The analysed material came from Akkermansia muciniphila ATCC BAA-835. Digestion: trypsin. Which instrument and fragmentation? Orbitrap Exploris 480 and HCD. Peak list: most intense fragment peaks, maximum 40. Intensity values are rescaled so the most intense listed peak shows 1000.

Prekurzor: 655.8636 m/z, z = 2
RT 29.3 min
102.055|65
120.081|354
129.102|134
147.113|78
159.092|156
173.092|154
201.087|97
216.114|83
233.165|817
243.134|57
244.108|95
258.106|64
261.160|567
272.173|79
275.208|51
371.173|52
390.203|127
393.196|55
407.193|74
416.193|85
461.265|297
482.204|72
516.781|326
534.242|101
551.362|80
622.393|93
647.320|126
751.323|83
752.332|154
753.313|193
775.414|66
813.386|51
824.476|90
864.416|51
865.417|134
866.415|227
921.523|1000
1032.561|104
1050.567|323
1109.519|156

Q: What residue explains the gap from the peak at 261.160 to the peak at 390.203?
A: The two peaks differ by 129.043; this matches glutamate (E), residue mass 129.043.

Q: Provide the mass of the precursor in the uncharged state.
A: Using (m/z − 1.00728) × 2, the mass is 1309.713 Da.

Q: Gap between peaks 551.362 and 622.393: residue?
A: The observed gap, 71.031, agrees with the residue mass of alanine (A), 71.037.

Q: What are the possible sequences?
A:
1. FLEPAMAYLKK | very high, 99%

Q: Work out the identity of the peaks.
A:
mz,ion
921.523,y8
233.165,a2
261.160,b2
120.081,Imm-F
516.781,y9-H2O^2
1050.567,y9
461.265,y8^2
129.102,y1-H2O
390.203,b3
647.320,internal-PAMAYL
1032.561,y9-H2O
534.242,internal-PAMAY
622.393,y5
824.476,y7
551.362,y4
147.113,y1
102.055,Imm-E
243.134,internal-LE
371.173,internal-PAMA
275.208,y2

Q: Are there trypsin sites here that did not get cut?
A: Yes: after K10 (1 in all).